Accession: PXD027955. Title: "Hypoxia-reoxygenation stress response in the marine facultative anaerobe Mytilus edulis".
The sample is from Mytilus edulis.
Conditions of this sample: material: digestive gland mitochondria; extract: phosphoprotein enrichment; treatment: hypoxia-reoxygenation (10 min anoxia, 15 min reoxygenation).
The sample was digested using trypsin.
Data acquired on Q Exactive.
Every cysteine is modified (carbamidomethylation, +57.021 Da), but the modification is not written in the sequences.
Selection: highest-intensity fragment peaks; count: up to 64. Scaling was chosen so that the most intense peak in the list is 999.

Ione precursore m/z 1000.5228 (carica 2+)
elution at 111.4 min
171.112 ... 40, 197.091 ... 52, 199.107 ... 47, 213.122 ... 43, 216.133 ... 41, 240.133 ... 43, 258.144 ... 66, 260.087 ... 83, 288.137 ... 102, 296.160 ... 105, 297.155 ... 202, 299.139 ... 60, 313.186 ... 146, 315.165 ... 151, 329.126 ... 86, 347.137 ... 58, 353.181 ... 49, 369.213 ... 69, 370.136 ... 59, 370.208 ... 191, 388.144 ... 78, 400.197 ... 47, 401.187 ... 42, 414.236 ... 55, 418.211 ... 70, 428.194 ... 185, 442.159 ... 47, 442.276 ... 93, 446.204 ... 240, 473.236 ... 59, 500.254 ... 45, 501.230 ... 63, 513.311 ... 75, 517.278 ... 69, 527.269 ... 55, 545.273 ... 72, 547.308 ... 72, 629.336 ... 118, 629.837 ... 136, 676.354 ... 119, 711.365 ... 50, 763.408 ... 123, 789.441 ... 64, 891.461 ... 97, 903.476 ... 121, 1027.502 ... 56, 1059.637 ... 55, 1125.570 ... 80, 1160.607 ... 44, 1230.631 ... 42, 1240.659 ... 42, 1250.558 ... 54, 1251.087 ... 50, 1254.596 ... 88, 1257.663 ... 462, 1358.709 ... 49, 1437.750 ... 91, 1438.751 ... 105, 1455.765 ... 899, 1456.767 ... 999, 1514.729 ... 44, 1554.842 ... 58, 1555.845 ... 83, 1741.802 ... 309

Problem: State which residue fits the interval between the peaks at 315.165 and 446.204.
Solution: The distance between the peaks is 131.039, which fits the residue mass of methionine (M), 131.040.

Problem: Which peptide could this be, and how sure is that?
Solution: SAVGMVPTPGSINLEGLTEK
ID confidence: 0.99

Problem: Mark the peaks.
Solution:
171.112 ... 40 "internal AV", 197.091 ... 52 "?", 199.107 ... 47 "internal PT", 213.122 ... 43 "?", 216.133 ... 41 "?", 240.133 ... 43 "b3-H2O", 258.144 ... 66 "b3", 260.087 ... 83 "?", 288.137 ... 102 "internal VGM", 296.160 ... 105 "internal PTP", 297.155 ... 202 "b4-H2O", 299.139 ... 60 "?", 313.186 ... 146 "?", 315.165 ... 151 "b4", 329.126 ... 86 "?", 347.137 ... 58 "?", 353.181 ... 49 "internal PTPG", 369.213 ... 69 "?", 370.136 ... 59 "?", 370.208 ... 191 "?", 388.144 ... 78 "?", 400.197 ... 47 "?", 401.187 ... 42 "?", 414.236 ... 55 "?", 418.211 ... 70 "a5", 428.194 ... 185 "b5-H2O", 442.159 ... 47 "?", 442.276 ... 93 "?", 446.204 ... 240 "b5", 473.236 ... 59 "?", 500.254 ... 45 "?", 501.230 ... 63 "?", 513.311 ... 75 "?", 517.278 ... 69 "a6", 527.269 ... 55 "b6-H2O", 545.273 ... 72 "b6", 547.308 ... 72 "y5", 629.336 ... 118 "y12++", 629.837 ... 136 "y12++ iso1", 676.354 ... 119 "y6", 711.365 ... 50 "?", 763.408 ... 123 "?", 789.441 ... 64 "y7", 891.461 ... 97 "?", 903.476 ... 121 "y8", 1027.502 ... 56 "?", 1059.637 ... 55 "?", 1125.570 ... 80 "?", 1160.607 ... 44 "y11", 1230.631 ... 42 "?", 1240.659 ... 42 "?", 1250.558 ... 54 "?", 1251.087 ... 50 "?", 1254.596 ... 88 "?", 1257.663 ... 462 "y12", 1358.709 ... 49 "y13", 1437.750 ... 91 "y14-H2O", 1438.751 ... 105 "y14-NH3", 1455.765 ... 899 "y14", 1456.767 ... 999 "y14 iso1", 1514.729 ... 44 "?", 1554.842 ... 58 "y15", 1555.845 ... 83 "y15 iso1", 1741.802 ... 309 "?"

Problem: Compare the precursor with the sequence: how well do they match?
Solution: The error is +0.7 ppm, given a calculated m/z of 1000.5221.

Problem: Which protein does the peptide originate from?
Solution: phosphoenolpyruvate carboxykinase (GTP) (MEDL_62346, A0A8S3VAP4), residues 588 to 607.

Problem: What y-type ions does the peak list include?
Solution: y5, y6, y7, y8, y11, y12, y13, y14 and y15.

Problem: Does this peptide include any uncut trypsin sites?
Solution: None were missed.